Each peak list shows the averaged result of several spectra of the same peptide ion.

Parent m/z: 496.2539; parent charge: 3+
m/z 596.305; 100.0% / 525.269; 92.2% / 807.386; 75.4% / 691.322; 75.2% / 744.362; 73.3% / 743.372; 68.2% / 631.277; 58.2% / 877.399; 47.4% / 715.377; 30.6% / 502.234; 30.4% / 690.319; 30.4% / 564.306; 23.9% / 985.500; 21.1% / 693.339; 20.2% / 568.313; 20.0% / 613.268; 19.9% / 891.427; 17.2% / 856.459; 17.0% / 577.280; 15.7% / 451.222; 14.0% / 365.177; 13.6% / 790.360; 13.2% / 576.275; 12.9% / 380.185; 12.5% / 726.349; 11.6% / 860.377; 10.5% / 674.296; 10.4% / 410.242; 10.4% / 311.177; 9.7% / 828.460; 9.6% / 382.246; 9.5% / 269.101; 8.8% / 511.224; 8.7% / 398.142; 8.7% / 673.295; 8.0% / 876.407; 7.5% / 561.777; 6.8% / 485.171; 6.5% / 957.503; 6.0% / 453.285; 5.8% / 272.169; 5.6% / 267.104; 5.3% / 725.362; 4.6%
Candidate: RPGVDAFLEHMSK
Confidence in the match: secure
Modifications: none; Formula: C65H103N19O19S; Monoisotopic mass: 1485.7398 Da; Share of listed intensity explained: 64%; Cleavages seen: 8 of 12; Order not fixed by the main ion series: R1-G3, M11-K13
Fragment ions: 365.177 -> y(3); 502.234 -> y(4); 631.277 -> y(5); 744.362 -> y(6); 891.427 -> y(7); 311.177 -> b(3); 410.242 -> b(4); 525.269 -> b(5); 596.305 -> b(6); 743.372 -> b(7); 856.459 -> b(8); 985.500 -> b(9); 561.777 -> b(10)++; 613.268 -> y(5)-H2O; 725.362 -> b(7)-H2O; 726.349 -> b(7)-NH3; 382.246 -> a(4); 568.313 -> a(6); 715.377 -> a(7); 828.460 -> a(8); 957.503 -> a(9); 267.104 -> internal EH; 269.101 -> internal HM; 380.185 -> internal LEH; 398.142 -> internal EHM; 485.171 -> internal EHMS; 511.224 -> internal LEHM

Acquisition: Sample origin: Zea mays. The spectra were recorded with CID fragmentation.